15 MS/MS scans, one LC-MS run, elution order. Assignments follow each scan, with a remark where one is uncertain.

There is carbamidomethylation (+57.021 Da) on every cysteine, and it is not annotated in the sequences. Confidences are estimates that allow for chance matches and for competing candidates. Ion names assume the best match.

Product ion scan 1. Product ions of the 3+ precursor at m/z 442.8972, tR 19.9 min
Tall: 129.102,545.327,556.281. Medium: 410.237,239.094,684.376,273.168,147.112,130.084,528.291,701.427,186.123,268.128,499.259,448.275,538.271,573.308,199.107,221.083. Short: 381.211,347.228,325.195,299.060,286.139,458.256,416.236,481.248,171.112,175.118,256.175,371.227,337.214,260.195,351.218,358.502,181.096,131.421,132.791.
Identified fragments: 147.112 is y1; 260.195 is y2; 347.228 is y3; 448.275 is y4; 545.327 is y5; 273.168 is y5(2+); 337.214 is y6(2+); 256.175 is b2; 129.102 is y1-18; 130.084 is y1-17; 325.195 is b3-98; 499.259 is b5-98; 556.281 is b6-98; 684.376 is b7-98; 410.237 is parent-98(3+); 171.112 is int PT-28; 181.096 is int PT-18; 186.123 is int GK; 199.107 is int PT; 268.128 is int PTS-18; 286.139 is int PTS
Best match: RVS(ph)SSGKPTSLK, 0.50 or RVSSS(ph)GKPTSLK, 0.25 or RVSS(ph)SGKPTSLK, 0.25
The site of the modification is ambiguous.

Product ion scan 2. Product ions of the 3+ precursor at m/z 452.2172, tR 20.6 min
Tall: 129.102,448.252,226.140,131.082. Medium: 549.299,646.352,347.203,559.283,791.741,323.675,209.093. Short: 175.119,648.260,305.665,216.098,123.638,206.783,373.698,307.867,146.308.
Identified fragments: 175.119 is y1; 347.203 is y3; 448.252 is y4; 549.299 is y5; 646.352 is y6; 216.098 is b2
Best match: TNKPST(ph)PTTATR, 0.50 or TNKPS(ph)TPTTATR, 0.45 or T(ph)NKPSTPTTATR, 0.05
The site of the modification is ambiguous.

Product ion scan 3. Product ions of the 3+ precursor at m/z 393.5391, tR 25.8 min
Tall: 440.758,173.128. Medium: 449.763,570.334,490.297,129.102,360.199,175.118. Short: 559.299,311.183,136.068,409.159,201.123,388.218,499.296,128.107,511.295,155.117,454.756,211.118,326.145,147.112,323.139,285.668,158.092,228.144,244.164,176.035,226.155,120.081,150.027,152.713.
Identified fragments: 175.118 is y1; 360.199 is y3; 570.334 is y5; 285.668 is y5(2+); 201.123 is b2; 158.092 is y1-17; 440.758 is y8-98(2+); 490.297 is y9-98(2+); 511.295 is b5-98; 173.128 is a2; 244.164 is a3; 228.144 is int AR; 409.159 is int ART(ph)
Best match: TVART(ph)PLGQR, 0.90 or T(ph)VARTPLGQR, 0.05
The site of the modification is ambiguous.

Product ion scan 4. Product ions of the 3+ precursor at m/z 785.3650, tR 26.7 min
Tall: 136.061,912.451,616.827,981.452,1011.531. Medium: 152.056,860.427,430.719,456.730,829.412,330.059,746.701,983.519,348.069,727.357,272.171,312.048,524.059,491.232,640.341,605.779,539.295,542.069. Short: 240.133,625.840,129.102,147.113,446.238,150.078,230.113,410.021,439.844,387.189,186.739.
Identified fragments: 147.113 is y1; 860.427 is y7; 430.719 is y7(2+); 539.295 is b5; 640.341 is b6; 912.451 is b9; 456.730 is b9(2+); 1011.531 is b10; 129.102 is y1-18; 387.189 is y3-17
Best match: RGPEVTSQGVQTSS(ph)PACKQEK, 0.70 or RGPEVTSQGVQT(ph)SSPACKQEK, 0.10 or RGPEVTSQGVQTS(ph)SPACKQEK, 0.10
The site of the modification is ambiguous.

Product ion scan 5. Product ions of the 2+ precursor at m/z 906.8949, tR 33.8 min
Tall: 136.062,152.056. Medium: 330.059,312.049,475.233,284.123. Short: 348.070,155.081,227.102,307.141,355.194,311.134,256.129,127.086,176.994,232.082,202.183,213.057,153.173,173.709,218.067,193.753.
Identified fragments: 307.141 is y2; 475.233 is y4; 155.081 is b2; 284.123 is b3; 127.086 is a2; 256.129 is a3
Best match: GPEVTSQGVQTSS(ph)PACK, 0.60 or GPEVTSQGVQTS(ph)SPACK, 0.10 or GPEVTSQGVQT(ph)SSPACK, 0.10 or GPEVTS(ph)QGVQTSSPACK, 0.05
The site of the modification is ambiguous.

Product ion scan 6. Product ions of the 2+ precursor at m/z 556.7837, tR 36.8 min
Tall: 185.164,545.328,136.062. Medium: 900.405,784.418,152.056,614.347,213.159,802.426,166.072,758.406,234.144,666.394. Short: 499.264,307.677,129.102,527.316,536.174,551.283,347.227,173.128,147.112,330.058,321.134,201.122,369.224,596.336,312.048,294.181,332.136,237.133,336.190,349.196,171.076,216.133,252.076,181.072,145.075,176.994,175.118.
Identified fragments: 147.112 is y1; 234.144 is y2; 347.227 is y3; 545.328 is y5; 900.405 is y8; 213.159 is b2; 129.102 is y1-18; 216.133 is y2-18; 527.316 is y5-18; 614.347 is y6-98; 307.677 is y6-98(2+); 802.426 is y8-98; 185.164 is a2; 173.128 is int LS-28; 201.122 is int LS
Best match: VLSTS(ph)PTISK, 0.95

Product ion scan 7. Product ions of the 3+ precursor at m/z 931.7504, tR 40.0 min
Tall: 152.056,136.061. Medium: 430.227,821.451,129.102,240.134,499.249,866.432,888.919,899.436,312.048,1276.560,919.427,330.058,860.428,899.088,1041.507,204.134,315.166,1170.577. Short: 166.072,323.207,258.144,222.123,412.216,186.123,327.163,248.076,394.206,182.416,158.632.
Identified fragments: 204.134 is y2; 430.227 is y4; 919.427 is y8; 258.144 is b2; 315.166 is b3; 412.216 is b4; 129.102 is y1-18; 186.123 is y2-18; 499.249 is y5-98; 821.451 is y8-98; 240.134 is b2-18; 394.206 is b4-18; 327.163 is b7-18(2+); 888.919 is b18-98(2+); 899.088 is parent-98(3+); 323.207 is int PPK
Best match: EKGPTTGEGALDLSDVHS(ph)PPKS(ph)PEGK, 0.60 or EKGPTTGEGALDLS(ph)DVHSPPKS(ph)PEGK, 0.10 or EKGPT(ph)TGEGALDLSDVHSPPKS(ph)PEGK, 0.10 or EKGPTT(ph)GEGALDLSDVHSPPKS(ph)PEGK, 0.05
The site of the modification is ambiguous.

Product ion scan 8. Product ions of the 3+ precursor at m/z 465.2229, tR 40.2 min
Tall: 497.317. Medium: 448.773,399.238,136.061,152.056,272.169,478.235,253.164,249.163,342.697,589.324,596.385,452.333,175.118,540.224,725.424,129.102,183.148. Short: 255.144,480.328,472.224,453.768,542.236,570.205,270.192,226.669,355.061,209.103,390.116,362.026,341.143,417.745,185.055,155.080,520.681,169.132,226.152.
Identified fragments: 175.118 is y1; 272.169 is y2; 497.317 is y4; 249.163 is y4(2+); 596.385 is y5; 725.424 is y6; 255.144 is y2-17
Best match: M(ox)GSS(ph)PLEVPKPR, 0.70 or M(ox)GS(ph)SPLEVPKPR, 0.15
The site of the modification is ambiguous.

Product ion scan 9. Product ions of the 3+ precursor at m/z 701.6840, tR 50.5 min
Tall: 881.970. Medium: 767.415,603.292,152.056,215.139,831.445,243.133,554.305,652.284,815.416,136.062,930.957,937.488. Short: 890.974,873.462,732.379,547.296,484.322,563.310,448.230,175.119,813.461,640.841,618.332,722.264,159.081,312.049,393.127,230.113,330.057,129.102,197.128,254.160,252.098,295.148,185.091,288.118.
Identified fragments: 175.119 is y1; 448.230 is y3; 547.296 is y4; 618.332 is y5; 732.379 is y6; 930.957 is y17(2+); 243.133 is b2; 815.416 is y7-98; 640.841 is y12-98(2+); 767.415 is y14-98(2+); 831.445 is y16-98(2+); 881.970 is y17-98(2+); 215.139 is a2; 230.113 is int TGA; 254.160 is int PR; 288.118 is int ETG
Best match: LETGAPRPPATVT(ph)NAVSWR, 0.85 or LETGAPRPPAT(ph)VTNAVSWR, 0.15
The site of the modification is ambiguous.

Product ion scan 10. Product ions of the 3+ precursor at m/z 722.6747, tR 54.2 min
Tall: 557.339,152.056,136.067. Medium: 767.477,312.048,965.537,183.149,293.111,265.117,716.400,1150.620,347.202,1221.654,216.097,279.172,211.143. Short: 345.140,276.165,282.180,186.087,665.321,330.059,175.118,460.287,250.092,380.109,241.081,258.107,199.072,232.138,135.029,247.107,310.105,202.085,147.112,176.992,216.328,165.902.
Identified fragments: 175.118 is y1; 276.165 is y2; 347.202 is y3; 460.287 is y4; 557.339 is y5; 279.172 is y5(2+); 767.477 is y7; 293.111 is b2; 965.537 is y9-98; 1150.620 is y11-98; 1221.654 is y12-98; 716.400 is y14-98(2+); 265.117 is a2; 183.149 is int PL-28; 186.087 is int GQ; 211.143 is int PL; 216.097 is int SQ; 258.107 is int QE; 282.180 is int PLA; 345.140 is int ESQ
Best match: YESQEPLAGQES(ph)PLPLATR, 0.99

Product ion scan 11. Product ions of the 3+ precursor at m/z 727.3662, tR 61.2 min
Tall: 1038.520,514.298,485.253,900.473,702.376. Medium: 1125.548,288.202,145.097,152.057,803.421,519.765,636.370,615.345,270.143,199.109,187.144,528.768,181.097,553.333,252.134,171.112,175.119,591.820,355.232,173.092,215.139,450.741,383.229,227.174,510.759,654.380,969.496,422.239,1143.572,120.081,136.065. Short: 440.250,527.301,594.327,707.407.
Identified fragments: 175.119 is y1; 288.202 is y2; 514.298 is y4; 615.345 is y5; 702.376 is y6; 803.421 is y7; 900.473 is y8; 450.741 is y8(2+); 173.092 is b2; 270.143 is b3; 969.496 is y9-98; 485.253 is y9-98(2+); 528.768 is y10-98(2+); 1143.572 is y11-98; 252.134 is b3-18; 594.327 is b7-18; 707.407 is b8-18; 145.097 is a2; 171.112 is int LG; 181.097 is int PT-18; 187.144 is int IT-28; 199.109 is int PT; 215.139 is int IT; 355.232 is int ALGI; 383.229 is int PTAL; 440.250 is int PTALG; 553.333 is int PTALGI
Best match: TAPTALGITLSSS(ph)PTSTPELR, 0.95

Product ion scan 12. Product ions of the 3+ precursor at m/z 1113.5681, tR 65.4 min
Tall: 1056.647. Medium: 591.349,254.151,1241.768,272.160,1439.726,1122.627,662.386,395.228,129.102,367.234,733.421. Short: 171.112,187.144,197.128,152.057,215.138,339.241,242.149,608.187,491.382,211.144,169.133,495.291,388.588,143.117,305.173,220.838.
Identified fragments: 395.228 is y3; 591.349 is y5; 662.386 is y6; 733.421 is y7; 1056.647 is y10; 1241.768 is y12; 171.112 is b2; 272.160 is b3; 129.102 is y1-18; 254.151 is b3-18; 367.234 is b4-18; 495.291 is b5-18; 143.117 is a2; 169.133 is int PV-28; 187.144 is int TI-28; 197.128 is int PV; 211.144 is int PI; 215.138 is int TI; 242.149 is int IQ; 339.241 is int KPI
Best match: VATIQQCQS(ph)PTNYLQGLDGKPIIAAPVFTK, 0.65 or VATIQQCQSPTNY(ph)LQGLDGKPIIAAPVFTK, 0.15 or VATIQQCQSPT(ph)NYLQGLDGKPIIAAPVFTK, 0.10
The site of the modification is ambiguous.

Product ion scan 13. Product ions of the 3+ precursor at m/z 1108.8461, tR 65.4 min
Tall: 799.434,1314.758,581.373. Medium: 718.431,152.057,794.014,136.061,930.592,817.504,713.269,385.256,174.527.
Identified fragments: no ion series assigned
Best match: no confident match

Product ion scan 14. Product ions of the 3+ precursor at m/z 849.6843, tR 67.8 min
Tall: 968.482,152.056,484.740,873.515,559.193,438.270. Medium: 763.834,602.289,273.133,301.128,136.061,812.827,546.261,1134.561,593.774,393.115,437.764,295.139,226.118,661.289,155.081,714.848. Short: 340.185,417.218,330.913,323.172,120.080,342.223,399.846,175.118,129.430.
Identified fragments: 175.118 is y1; 417.218 is y3; 546.261 is y4; 661.289 is y5; 968.482 is y8; 484.740 is y8(2+); 812.827 is y13(2+); 301.128 is b2; 1134.561 is y10-98; 763.834 is y13-98(2+); 273.133 is a2; 226.118 is int PQ; 393.115 is int PQS(ph)
Best match: NWYQSMIPQS(ph)PS(ph)PPLDEQNR, 0.90

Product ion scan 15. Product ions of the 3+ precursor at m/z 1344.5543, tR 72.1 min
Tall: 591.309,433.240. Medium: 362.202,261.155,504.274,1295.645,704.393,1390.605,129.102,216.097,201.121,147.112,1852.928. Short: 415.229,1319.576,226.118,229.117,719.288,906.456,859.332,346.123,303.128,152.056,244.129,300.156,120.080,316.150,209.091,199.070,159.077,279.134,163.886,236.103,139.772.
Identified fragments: 147.112 is y1; 261.155 is y2; 362.202 is y3; 433.240 is y4; 504.274 is y5; 591.309 is y6; 704.393 is y7; 906.456 is y9; 216.097 is b2; 303.128 is b3; 719.288 is b7; 129.102 is y1-18; 244.129 is y2-17; 415.229 is y4-18; 1319.576 is y13-98; 1390.605 is y14-98; 199.070 is b2-17; 859.332 is b9-18; 159.077 is int SA; 201.121 is int SI; 229.117 is int DL; 300.156 is int DLA; 316.150 is int SID; 346.123 is int SEE; 120.080 is imm(F)
Best match: SQSEESASAFSADDLMSIDLAEQMANDS(ph)DDSISAATNK, 0.85

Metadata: The sample under study is from Homo sapiens. Proteomic and phosphoproteomic profiling of a panel of AML, esophageal and hepatocellular carcinoma cell lines, each grown in three independent cultures, to train a machine learning model that ranks anti-cancer drugs by efficacy. Runs are basal profiles without drug treatment. Sample conditions: material: cancer cell line. The sample was digested using trypsin. Spectrometer: Q Exactive Plus.